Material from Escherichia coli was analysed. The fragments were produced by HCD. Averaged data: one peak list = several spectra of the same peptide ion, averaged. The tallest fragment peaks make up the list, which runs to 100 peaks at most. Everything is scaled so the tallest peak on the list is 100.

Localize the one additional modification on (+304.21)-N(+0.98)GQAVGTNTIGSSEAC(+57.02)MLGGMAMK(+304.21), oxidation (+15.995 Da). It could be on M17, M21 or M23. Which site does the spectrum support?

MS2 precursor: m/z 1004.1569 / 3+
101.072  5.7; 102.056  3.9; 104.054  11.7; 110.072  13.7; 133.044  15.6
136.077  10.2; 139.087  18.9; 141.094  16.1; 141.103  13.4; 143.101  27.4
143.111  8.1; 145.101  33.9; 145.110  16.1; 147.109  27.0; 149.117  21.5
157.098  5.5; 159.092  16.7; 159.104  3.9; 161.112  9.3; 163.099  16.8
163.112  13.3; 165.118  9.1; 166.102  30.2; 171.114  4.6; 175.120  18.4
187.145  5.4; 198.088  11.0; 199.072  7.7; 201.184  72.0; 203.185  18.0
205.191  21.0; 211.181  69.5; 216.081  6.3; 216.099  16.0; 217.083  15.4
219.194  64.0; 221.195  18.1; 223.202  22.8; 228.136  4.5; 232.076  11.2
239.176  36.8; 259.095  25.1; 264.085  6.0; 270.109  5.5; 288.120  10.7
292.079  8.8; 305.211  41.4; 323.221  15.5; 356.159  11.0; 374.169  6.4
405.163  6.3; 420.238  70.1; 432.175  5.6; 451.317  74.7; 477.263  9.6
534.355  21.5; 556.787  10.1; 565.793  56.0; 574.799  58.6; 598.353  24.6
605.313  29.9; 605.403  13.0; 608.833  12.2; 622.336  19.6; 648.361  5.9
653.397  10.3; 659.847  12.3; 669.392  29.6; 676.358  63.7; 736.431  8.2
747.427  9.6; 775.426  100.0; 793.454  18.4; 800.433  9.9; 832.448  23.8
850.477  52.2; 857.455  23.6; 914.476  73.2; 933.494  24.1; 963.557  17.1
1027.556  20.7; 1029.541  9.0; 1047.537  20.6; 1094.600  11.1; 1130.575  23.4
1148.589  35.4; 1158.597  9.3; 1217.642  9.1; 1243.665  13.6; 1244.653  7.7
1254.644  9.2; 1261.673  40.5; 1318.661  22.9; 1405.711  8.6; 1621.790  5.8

On the basis of y2 at 598.353 and y3 at 669.392, the site that fits is M23, not M21. Agreement with y2 at 598.353, y3 at 669.392 and y6 at 914.476 is found for M23 but not for M17. The site is M23, that is, (+304.21)-N(+0.98)GQAVGTNTIGSSEAC(+57.02)MLGGMAM(+15.99)K(+304.21).

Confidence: 0.98
Peak labels: 451.317 = y1, 598.353 = y2, 669.392 = y3, 800.433 = y4, 857.455 = y5, 914.476 = y6, 1027.556 = y7, 1158.597 = y8, 420.238 = b1, 477.263 = b2, 605.313 = b3, 676.358 = b4, 775.426 = b5, 832.448 = b6, 933.494 = b7, 1047.537 = b8, 1148.589 = b9, 1261.673 = b10, 1405.711 = b12, 1621.790 = b14, 534.355 = y2-CH4SO, 736.431 = y4-CH4SO, 793.454 = y5-CH4SO, 850.477 = y6-CH4SO, 963.557 = y7-CH4SO, 1094.600 = y8-CH4SO, 1254.644 = y9-CH4SO, 1029.541 = b8-H2O, 1130.575 = b9-H2O, 1243.665 = b10-H2O, 1244.653 = b10-NH3, 648.361 = a4, 747.427 = a5, 228.136 = internal-AVG, 270.109 = internal-SEA-H2O, 288.120 = internal-SEA, 374.169 = internal-GTNT, 405.163 = internal-C(+57.02)ML, 101.072 = imm Q, 102.056 = imm E, 104.054 = imm M, 133.044 = imm C(cam), 305.211 = intact tag